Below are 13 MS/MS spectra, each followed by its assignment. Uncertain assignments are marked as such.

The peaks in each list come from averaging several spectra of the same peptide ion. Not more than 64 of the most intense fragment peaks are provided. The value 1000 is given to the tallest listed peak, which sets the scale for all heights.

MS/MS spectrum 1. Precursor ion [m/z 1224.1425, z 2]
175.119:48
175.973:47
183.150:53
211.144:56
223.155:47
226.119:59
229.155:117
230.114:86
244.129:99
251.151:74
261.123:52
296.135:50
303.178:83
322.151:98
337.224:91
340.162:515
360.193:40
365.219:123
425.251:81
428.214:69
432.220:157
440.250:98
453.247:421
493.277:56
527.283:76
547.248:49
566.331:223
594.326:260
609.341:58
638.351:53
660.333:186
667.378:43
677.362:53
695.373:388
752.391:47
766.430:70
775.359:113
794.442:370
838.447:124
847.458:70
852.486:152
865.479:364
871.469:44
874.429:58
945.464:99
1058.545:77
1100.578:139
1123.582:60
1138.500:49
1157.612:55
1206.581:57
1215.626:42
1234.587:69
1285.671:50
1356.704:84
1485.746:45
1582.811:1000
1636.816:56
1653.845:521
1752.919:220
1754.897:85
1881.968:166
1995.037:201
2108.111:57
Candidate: TTHILEVAPEAQVLAVDIDEQR - 99%
Chemical formula: C106H175N29O37
Theoretical neutral mass: 2446.2704 Da
Matched intensity: 74%
What each peak is: 175.119 -> y1 | 223.155 -> internal HI-CO | 251.151 -> internal HI | 303.178 -> y2 | 322.151 -> b3-H2O | 340.162 -> b3 | 425.251 -> a4 | 428.214 -> internal EAQV | 432.220 -> y3 | 453.247 -> b4 | 493.277 -> internal HILE | 547.248 -> y4 | 566.331 -> b5 | 638.351 -> internal PEAQVL | 660.333 -> y5 | 667.378 -> a6 | 677.362 -> b6-H2O | 695.373 -> b6 | 775.359 -> y6 | 794.442 -> b7 | 847.458 -> b8-H2O | 865.479 -> b8 | 874.429 -> y7 | 945.464 -> y8 | 1058.545 -> y9 | 1157.612 -> y10 | 1215.626 -> prec-NH3(2+) | 1285.671 -> y11 | 1356.704 -> y12 | 1485.746 -> y13 | 1582.811 -> y14 | 1636.816 -> y15-NH3 | 1653.845 -> y15 | 1752.919 -> y16 | 1881.968 -> y17 | 1995.037 -> y18 | 2108.111 -> y19

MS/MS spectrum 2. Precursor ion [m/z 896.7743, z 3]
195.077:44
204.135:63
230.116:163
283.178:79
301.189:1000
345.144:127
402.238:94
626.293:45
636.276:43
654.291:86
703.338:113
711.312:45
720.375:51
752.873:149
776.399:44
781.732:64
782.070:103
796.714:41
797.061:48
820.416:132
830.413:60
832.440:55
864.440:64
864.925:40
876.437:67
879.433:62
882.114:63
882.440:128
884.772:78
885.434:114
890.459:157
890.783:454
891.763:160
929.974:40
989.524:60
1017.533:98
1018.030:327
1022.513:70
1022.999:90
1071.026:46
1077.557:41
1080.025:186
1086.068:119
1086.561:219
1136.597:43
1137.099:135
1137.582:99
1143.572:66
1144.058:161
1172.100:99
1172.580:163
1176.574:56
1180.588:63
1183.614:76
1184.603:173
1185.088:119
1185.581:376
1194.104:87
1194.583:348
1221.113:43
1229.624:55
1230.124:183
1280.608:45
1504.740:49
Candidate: TQDATHGNSLSHRVPGSIGQN[+0.9840]QTPGK - 99%
Chemical formula: C110H178N38O41
Theoretical neutral mass: 2687.3012 Da
Matched intensity: 71%
Source protein: Large ribosomal subunit protein uL3 (rplC, P60438)
Protein's organism: Escherichia coli
What each peak is: 204.135 -> y2 | 230.116 -> b2 | 283.178 -> y3-H2O | 301.189 -> y3 | 345.144 -> b3 | 402.238 -> y4 | 626.293 -> a6 | 636.276 -> b6-H2O | 654.291 -> b6 | 703.338 -> b13(2+) | 711.312 -> b7 | 752.873 -> b14(2+) | 782.070 -> y23(3+) | 820.416 -> y24(3+) | 830.413 -> y8 | 832.440 -> y16(2+) | 864.925 -> b17-NH3(2+) | 890.783 -> prec-H2O(3+) | 929.974 -> b18(2+) | 989.524 -> y19(2+) | 1018.030 -> y20(2+) | 1022.513 -> b20(2+) | 1022.999 -> b20(2+) 13C | 1071.026 -> b21-H2O(2+) | 1077.557 -> y21-H2O(2+) | 1080.025 -> b21(2+) | 1086.561 -> y21(2+) | 1137.099 -> y22(2+) | 1137.582 -> y22(2+) 13C | 1144.058 -> b22(2+) | 1184.603 -> y12 | 1185.581 -> b23-H2O(2+) | 1194.583 -> b23(2+) | 1221.113 -> y24-H2O(2+) | 1230.124 -> y24(2+) | 1504.740 -> b14

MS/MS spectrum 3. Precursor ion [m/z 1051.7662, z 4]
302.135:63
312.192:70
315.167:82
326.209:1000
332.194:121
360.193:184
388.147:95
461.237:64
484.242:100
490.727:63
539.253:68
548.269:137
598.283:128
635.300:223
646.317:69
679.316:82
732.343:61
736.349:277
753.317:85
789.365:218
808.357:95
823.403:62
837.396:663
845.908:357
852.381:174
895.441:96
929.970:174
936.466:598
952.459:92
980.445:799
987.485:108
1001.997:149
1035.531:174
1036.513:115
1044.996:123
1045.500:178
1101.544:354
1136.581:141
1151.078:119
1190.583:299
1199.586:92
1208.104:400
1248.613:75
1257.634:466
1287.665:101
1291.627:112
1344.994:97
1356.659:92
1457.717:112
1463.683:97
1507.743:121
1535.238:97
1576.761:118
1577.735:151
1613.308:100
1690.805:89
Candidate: TAEGGAEHVQPITGDNIVNVLDDFRQAGYTVVTTSSEQGK - 99%
Chemical formula: C179H283N51O66
Theoretical neutral mass: 4203.0356 Da
Matched intensity: 80%
Source protein: Uncharacterized tRNA/rRNA methyltransferase YfiF (yfiF, P0AGJ5)
Protein's organism: Escherichia coli
What each peak is: 302.135 -> b3 | 312.192 -> internal PIT | 315.167 -> y3-NH3 | 332.194 -> y3 | 388.147 -> internal TGDN | 461.237 -> y4 | 484.242 -> internal PITGD | 490.727 -> b10(2+) | 539.253 -> b11(2+) | 548.269 -> y5 | 598.283 -> internal PITGDN | 635.300 -> y6 | 646.317 -> b13(2+) | 732.343 -> b15(2+) | 736.349 -> y7 | 753.317 -> b8 | 789.365 -> b16(2+) | 837.396 -> y8 | 845.908 -> b17(2+) | 852.381 -> b9 | 895.441 -> b18(2+) | 929.970 -> y17(2+) | 936.466 -> y9 | 952.459 -> b19(2+) | 980.445 -> b10 | 987.485 -> y18(2+) | 1001.997 -> b20(2+) | 1035.531 -> y10 | 1044.996 -> y19(2+) | 1045.500 -> y19(2+) 13C | 1101.544 -> y20(2+) | 1136.581 -> y11 | 1151.078 -> y21(2+) | 1190.583 -> b12 | 1199.586 -> y22-NH3(2+) | 1208.104 -> y22(2+) | 1248.613 -> b36(3+) | 1257.634 -> y23(2+) | 1291.627 -> b13 | 1356.659 -> y13 | 1463.683 -> b15 | 1507.743 -> y28(2+) | 1576.761 -> b30-NH3(2+) | 1577.735 -> b16 | 1690.805 -> b17

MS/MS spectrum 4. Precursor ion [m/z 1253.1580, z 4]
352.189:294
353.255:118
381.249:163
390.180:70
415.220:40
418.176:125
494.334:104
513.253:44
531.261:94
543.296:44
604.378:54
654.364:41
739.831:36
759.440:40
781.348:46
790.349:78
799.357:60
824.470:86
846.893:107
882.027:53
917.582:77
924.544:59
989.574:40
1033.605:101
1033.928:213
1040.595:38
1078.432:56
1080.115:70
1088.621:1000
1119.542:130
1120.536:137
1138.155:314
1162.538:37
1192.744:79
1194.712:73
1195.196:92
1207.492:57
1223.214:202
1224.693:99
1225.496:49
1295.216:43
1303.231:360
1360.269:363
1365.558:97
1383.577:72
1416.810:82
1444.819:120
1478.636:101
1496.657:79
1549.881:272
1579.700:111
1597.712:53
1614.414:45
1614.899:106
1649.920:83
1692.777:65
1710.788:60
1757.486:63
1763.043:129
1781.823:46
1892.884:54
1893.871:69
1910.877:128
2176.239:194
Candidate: TC[+57.0215]GVLSEDDTFGTITIAEPIGIIC[+57.0215]GIVPTTN[+0.9840]PTSTAIFKSLISLKTR - 90%
Chemical formula: C221H366N54O73S2
Theoretical neutral mass: 5008.6029 Da
Matched intensity: 44%
Source protein: Bifunctional aldehyde-alcohol dehydrogenase AdhE (adhE, P0A9Q7)
Protein's organism: Escherichia coli
What each peak is: 381.249 -> internal PIGI | 390.180 -> a4 | 415.220 -> internal TIAE | 418.176 -> b4 | 494.334 -> internal PIGII | 513.253 -> b5-H2O | 531.261 -> b5 | 604.378 -> y5 | 654.364 -> internal PIGIIC[+57.0215] | 759.440 -> y21(3+) | 882.027 -> y16(2+) | 917.582 -> y8 | 1033.928 -> y29(3+) | 1040.595 -> y19(2+) | 1078.432 -> b10 | 1080.115 -> y20-H2O(2+) | 1192.744 -> y10 | 1195.196 -> y22(2+) | 1207.492 -> b11-H2O | 1225.496 -> b11 | 1295.216 -> y24-NH3(2+) | 1360.269 -> y25(2+) | 1365.558 -> b13-H2O | 1383.577 -> b13 | 1416.810 -> y26(2+) | 1478.636 -> b14-H2O | 1496.657 -> b14 | 1579.700 -> b15-H2O | 1597.712 -> b15 | 1614.899 -> y30(2+) | 1692.777 -> b16-H2O | 1710.788 -> b16 | 1757.486 -> y33(2+) | 1763.043 -> y16 | 1781.823 -> b17 | 1892.884 -> b18-H2O | 1893.871 -> b18-H2O 13C | 1910.877 -> b18

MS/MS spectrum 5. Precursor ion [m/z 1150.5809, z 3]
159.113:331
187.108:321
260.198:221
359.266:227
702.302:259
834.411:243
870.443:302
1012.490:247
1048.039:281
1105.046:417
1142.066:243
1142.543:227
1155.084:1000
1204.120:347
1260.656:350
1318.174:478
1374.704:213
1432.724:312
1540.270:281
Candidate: SVANSQDIDLVVDANAVAYNSSDVKDITADVLK - 50%; or SVANSQDIDLVVNANAVAYN[+0.9840]SSDVKDITADVLK - 20%; or SVANSQDIDLVVNAN[+0.9840]AVAYNSSDVKDITADVLK - 15%; or SVANSQDIDLVVN[+0.9840]ANAVAYNSSDVKDITADVLK - 5%
What each peak is for the first candidate: 159.113 -> a2 | 187.108 -> b2 | 260.198 -> y2 | 359.266 -> y3 | 702.302 -> b7 | 834.411 -> y15(2+) | 1105.046 -> y21(2+) | 1142.543 -> b11 | 1204.120 -> y23(2+) | 1260.656 -> y24(2+) | 1318.174 -> y25(2+) | 1374.704 -> y26(2+)

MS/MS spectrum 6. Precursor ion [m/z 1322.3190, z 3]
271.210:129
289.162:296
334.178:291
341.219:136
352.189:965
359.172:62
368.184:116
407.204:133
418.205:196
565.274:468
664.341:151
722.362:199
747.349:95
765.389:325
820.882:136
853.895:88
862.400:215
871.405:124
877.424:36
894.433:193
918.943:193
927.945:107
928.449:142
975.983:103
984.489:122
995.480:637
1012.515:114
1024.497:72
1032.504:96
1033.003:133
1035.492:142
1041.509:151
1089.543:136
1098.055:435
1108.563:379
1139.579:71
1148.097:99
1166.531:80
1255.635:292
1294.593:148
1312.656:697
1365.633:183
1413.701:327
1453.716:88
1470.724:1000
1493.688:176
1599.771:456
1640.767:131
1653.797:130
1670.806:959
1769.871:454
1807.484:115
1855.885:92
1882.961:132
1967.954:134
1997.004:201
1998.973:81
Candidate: TAPHPAFPTDMQAQFTLLN[+0.9840]LVAEGTGFITETVFENR - 99%
Chemical formula: C179H270N44O56S
Theoretical neutral mass: 3963.9353 Da
Matched intensity: 73%
Source protein: UDP-N-acetylglucosamine 1-carboxyvinyltransferase (murA, P0A749)
Protein's organism: Escherichia coli
What each peak is: 289.162 -> y2 | 407.204 -> b4 | 418.205 -> y3 | 565.274 -> y4 | 664.341 -> y5 | 722.362 -> b7 | 747.349 -> b14(2+) | 765.389 -> y6 | 820.882 -> b15(2+) | 862.400 -> b16-H2O(2+) | 871.405 -> b16(2+) | 894.433 -> y7 | 918.943 -> b17-H2O(2+) | 927.945 -> b17(2+) | 928.449 -> b17(2+) 13C | 975.983 -> b18-NH3(2+) | 984.489 -> b18(2+) | 995.480 -> y8 | 1033.003 -> b19-H2O(2+) | 1035.492 -> b10 | 1089.543 -> b20-H2O(2+) | 1108.563 -> y9 | 1166.531 -> b11 | 1255.635 -> y10 | 1294.593 -> b12 | 1312.656 -> y11 | 1365.633 -> b13 | 1413.701 -> y12 | 1470.724 -> y13 | 1493.688 -> b14 | 1599.771 -> y14 | 1640.767 -> b15 | 1670.806 -> y15 | 1769.871 -> y16 | 1882.961 -> y17 | 1967.954 -> b18

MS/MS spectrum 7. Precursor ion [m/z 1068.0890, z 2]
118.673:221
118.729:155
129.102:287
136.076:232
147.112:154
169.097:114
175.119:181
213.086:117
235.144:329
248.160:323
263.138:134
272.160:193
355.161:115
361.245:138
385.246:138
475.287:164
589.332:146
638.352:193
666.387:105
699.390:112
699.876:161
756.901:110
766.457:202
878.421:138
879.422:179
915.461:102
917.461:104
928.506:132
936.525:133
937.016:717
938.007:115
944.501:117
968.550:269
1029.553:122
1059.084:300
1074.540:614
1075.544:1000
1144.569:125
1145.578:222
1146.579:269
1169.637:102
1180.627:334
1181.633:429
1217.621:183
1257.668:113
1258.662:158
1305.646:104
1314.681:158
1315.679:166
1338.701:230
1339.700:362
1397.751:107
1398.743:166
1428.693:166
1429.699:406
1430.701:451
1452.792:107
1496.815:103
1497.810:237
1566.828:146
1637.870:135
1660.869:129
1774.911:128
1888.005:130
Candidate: TGILLAN[+0.9840]LGTPDAPTPEAVKR - 90%
Chemical formula: C94H159N25O31
Theoretical neutral mass: 2134.1634 Da
Matched intensity: 21%
Source protein: Ferrochelatase (hemH, P23871)
Protein's organism: Escherichia coli
What each peak is: 175.119 -> y1 | 272.160 -> b3 | 385.246 -> b4 | 666.387 -> b7-H2O | 968.550 -> y9 | 1059.084 -> prec-H2O(2+) | 1180.627 -> y11 | 1181.633 -> y11 13C | 1338.701 -> y13 | 1339.700 -> y13 13C | 1566.828 -> y15 | 1637.870 -> y16

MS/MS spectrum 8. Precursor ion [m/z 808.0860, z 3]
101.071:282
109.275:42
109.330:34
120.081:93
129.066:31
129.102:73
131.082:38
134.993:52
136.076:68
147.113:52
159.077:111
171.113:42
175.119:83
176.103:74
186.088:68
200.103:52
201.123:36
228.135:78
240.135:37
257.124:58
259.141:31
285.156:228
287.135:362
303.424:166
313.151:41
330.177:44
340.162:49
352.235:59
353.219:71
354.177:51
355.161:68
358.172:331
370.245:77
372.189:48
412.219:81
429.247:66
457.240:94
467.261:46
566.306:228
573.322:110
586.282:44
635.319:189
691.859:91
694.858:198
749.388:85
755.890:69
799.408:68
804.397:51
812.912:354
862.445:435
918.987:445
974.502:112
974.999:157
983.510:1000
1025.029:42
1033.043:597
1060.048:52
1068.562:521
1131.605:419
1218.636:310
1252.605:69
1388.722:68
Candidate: TGQAVELVNQLPQELNDNQRR - 99%
Chemical formula: C100H168N34O36
Theoretical neutral mass: 2421.2360 Da
Matched intensity: 69%
What each peak is: 101.071 -> immonium Q | 131.082 -> a2 | 159.077 -> b2 | 171.113 -> internal AV | 175.119 -> y1 | 186.088 -> internal GQ | 200.103 -> internal QA | 228.135 -> internal LN | 257.124 -> internal GQA | 259.141 -> a3 | 287.135 -> b3 | 330.177 -> a4 | 340.162 -> b4-H2O | 355.161 -> internal PQE | 358.172 -> b4 | 429.247 -> a5 | 457.240 -> b5 | 467.261 -> internal QLPQ | 573.322 -> y4 | 586.282 -> b6 | 635.319 -> y10(2+) | 691.859 -> y11(2+) | 755.890 -> y12(2+) | 804.397 -> y13-NH3(2+) | 812.912 -> y13(2+) | 862.445 -> y14(2+) | 918.987 -> y15(2+) | 974.502 -> y16-H2O(2+) | 974.999 -> y16-NH3(2+) | 983.510 -> y16(2+) | 1033.043 -> y17(2+) | 1060.048 -> y18-NH3(2+) | 1068.562 -> y18(2+) | 1252.605 -> y10-NH3

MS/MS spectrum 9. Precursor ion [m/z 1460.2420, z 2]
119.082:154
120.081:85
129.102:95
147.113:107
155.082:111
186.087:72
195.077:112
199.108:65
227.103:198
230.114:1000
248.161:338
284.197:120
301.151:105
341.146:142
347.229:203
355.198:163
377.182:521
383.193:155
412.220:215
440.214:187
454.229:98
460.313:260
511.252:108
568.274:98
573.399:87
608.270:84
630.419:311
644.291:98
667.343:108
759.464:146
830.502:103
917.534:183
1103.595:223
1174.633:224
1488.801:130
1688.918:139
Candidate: TQFMGPEGVANVSLSNIAGESAEGLLVTK - 99%
Chemical formula: C126H207N33O44S
Theoretical neutral mass: 2918.4695 Da
Matched intensity: 83%
Source protein: Leu/Ile/Val-binding protein (livJ, P0AD96)
Protein's organism: Escherichia coli
What each peak is: 120.081 -> immonium F | 129.102 -> y1-H2O | 147.113 -> y1 | 155.082 -> internal GP | 186.087 -> internal AN | 199.108 -> internal PE-CO | 227.103 -> internal PE | 230.114 -> b2 | 248.161 -> y2 | 284.197 -> internal GLL | 301.151 -> internal NVS | 341.146 -> internal GPEG | 347.229 -> y3 | 377.182 -> b3 | 383.193 -> internal PEGV | 454.229 -> internal PEGVA | 460.313 -> y4 | 568.274 -> internal PEGVAN | 573.399 -> y5 | 630.419 -> y6 | 644.291 -> b6-H2O | 759.464 -> y7 | 830.502 -> y8 | 917.534 -> y9 | 1103.595 -> y11 | 1174.633 -> y12 | 1488.801 -> y15 | 1688.918 -> y17

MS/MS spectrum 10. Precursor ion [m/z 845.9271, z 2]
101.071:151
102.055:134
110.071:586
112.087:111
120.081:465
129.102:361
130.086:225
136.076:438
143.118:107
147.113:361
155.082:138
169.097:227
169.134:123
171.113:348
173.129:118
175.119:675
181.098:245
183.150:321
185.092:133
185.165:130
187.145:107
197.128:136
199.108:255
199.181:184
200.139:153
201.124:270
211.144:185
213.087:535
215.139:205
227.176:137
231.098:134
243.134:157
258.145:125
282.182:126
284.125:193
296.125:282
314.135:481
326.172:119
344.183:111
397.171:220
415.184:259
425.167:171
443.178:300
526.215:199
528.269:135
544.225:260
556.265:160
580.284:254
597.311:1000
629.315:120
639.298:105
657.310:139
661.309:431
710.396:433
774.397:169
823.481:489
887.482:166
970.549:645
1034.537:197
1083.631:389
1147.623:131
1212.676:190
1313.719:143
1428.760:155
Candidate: TPDTELFLLPGM[+15.9949]ANR - 99%
Chemical formula: C74H119N19O24S
Theoretical neutral mass: 1689.8396 Da
Matched intensity: 59%
Source protein: Uncharacterized protein YjgR (yjgR, P39342)
Protein's organism: Escherichia coli
What each peak is: 102.055 -> immonium E | 112.087 -> immonium R-NH3 | 120.081 -> immonium F | 171.113 -> a2 | 175.119 -> y1 | 181.098 -> b2-H2O | 199.108 -> b2 | 296.125 -> b3-H2O | 314.135 -> b3 | 326.172 -> internal TEL-H2O | 344.183 -> internal TEL | 397.171 -> b4-H2O | 415.184 -> b4 | 443.178 -> internal PDTE | 526.215 -> b5-H2O | 544.225 -> b5 | 556.265 -> internal PDTEL | 597.311 -> y6-CH4SO | 629.315 -> a6 | 639.298 -> b6-H2O | 657.310 -> b6 | 661.309 -> y6 | 710.396 -> y7-CH4SO | 774.397 -> y7 | 823.481 -> y8-CH4SO | 887.482 -> y8 | 970.549 -> y9-CH4SO | 1034.537 -> y9 | 1083.631 -> y10-CH4SO | 1147.623 -> y10 | 1212.676 -> y11-CH4SO | 1313.719 -> y12-CH4SO | 1428.760 -> y13-CH4SO

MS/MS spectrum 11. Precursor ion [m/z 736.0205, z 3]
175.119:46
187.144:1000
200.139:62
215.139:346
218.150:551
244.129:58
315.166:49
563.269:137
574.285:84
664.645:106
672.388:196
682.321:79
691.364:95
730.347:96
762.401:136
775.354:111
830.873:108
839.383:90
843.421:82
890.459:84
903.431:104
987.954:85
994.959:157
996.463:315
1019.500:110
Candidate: TIADKQADTN[+0.9840]QEQAKTEDAK - 99%
Chemical formula: C89H148N26O39
Theoretical neutral mass: 2205.0397 Da
Matched intensity: 94%
Source protein: Sec-independent protein translocase protein TatA (tatA, P69428)
Protein's organism: Escherichia coli
What each peak is: 187.144 -> a2 | 200.139 -> y2-H2O | 215.139 -> b2 | 218.150 -> y2 | 244.129 -> internal DK | 315.166 -> y3-H2O | 563.269 -> y5 | 574.285 -> y10(2+) | 664.645 -> y18(3+) | 682.321 -> y12(2+) | 691.364 -> y6 | 730.347 -> prec-NH3(3+) | 762.401 -> y7 | 775.354 -> y14(2+) | 830.873 -> y15-NH3(2+) | 839.383 -> y15(2+) | 843.421 -> b8 | 890.459 -> y8 | 903.431 -> y16(2+) | 987.954 -> y18-NH3(2+) | 994.959 -> b18(2+) | 996.463 -> y18(2+) | 1019.500 -> y9

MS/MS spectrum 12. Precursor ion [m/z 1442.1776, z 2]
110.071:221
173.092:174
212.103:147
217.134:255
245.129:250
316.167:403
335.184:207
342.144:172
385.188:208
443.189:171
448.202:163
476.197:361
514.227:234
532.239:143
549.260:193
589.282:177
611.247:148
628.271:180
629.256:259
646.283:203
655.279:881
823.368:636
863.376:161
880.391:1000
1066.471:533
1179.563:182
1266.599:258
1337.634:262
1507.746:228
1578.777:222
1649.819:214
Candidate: TAGSSGANPFAC[+57.0215]IAAGIASLWGPAHGGANEA - 90%
Chemical formula: C124H187N37O41S
Theoretical neutral mass: 2882.3406 Da
Matched intensity: 88%
Source protein: Citrate synthase (gltA, P0ABH7)
Protein's organism: Escherichia coli
What each peak is: 110.071 -> immonium H | 173.092 -> b2 | 212.103 -> b3-H2O | 217.134 -> internal PF-CO | 245.129 -> internal PF | 316.167 -> internal PFA | 443.189 -> b6-H2O | 476.197 -> internal PFAC[+57.0215] | 514.227 -> b7-H2O | 532.239 -> b7 | 589.282 -> internal PFAC[+57.0215]I | 628.271 -> b8-H2O | 629.256 -> b8-NH3 | 646.283 -> b8 | 655.279 -> y7 | 823.368 -> y9 | 863.376 -> y10-NH3 | 880.391 -> y10 | 1066.471 -> y11 | 1179.563 -> y12 | 1266.599 -> y13 | 1337.634 -> y14 | 1507.746 -> y16 | 1578.777 -> y17 | 1649.819 -> y18

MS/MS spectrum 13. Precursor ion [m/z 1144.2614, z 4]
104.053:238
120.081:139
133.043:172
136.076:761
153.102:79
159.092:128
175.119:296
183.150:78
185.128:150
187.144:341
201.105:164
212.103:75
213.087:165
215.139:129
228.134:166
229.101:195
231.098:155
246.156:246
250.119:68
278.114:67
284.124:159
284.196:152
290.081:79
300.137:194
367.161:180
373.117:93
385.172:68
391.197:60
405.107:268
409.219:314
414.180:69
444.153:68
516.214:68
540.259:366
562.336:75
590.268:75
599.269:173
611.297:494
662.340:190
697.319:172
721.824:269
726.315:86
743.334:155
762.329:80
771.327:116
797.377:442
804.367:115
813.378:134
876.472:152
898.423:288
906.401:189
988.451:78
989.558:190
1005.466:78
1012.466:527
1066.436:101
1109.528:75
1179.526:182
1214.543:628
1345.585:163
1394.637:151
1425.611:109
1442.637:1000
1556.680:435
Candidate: TIPHLWQIC[+57.0215]EDMTEVC[+57.0215]PDATMLNYVNPMAMNTWAMYAR - 90%
Chemical formula: C199H301N51O59S7
Theoretical neutral mass: 4573.0166 Da
Matched intensity: 82%
Source protein: Alpha-galactosidase (melA, P06720)
Protein's organism: Escherichia coli
What each peak is: 104.053 -> immonium M | 133.043 -> immonium C(cam) | 136.076 -> immonium Y | 159.092 -> immonium W | 175.119 -> y1 | 187.144 -> a2 | 201.105 -> internal PM-CO | 212.103 -> internal NP | 213.087 -> internal PD | 215.139 -> b2 | 228.134 -> internal LN | 229.101 -> internal PM | 231.098 -> internal TE | 246.156 -> y2 | 250.119 -> internal NY-CO | 278.114 -> internal NY | 284.124 -> internal PDA | 284.196 -> a3 | 290.081 -> internal C[+57.0215]E | 300.137 -> internal PMA | 373.117 -> internal C[+57.0215]PD | 385.172 -> internal PDAT | 391.197 -> internal LNY | 405.107 -> internal C[+57.0215]ED | 409.219 -> y3 | 414.180 -> internal NPMA | 444.153 -> internal C[+57.0215]PDA | 516.214 -> internal PDATM | 540.259 -> y4 | 562.336 -> b5 | 611.297 -> y5 | 662.340 -> internal PHLWQ | 721.824 -> y12(2+) | 797.377 -> y6 | 804.367 -> b13-H2O(2+) | 813.378 -> b13(2+) | 876.472 -> b7 | 898.423 -> y7 | 989.558 -> b8 | 1012.466 -> y8 | 1214.543 -> y10 | 1345.585 -> y11 | 1425.611 -> y12-NH3 | 1442.637 -> y12 | 1556.680 -> y13

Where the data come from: The biological material was derived from Escherichia coli. Fragmentation technique: HCD.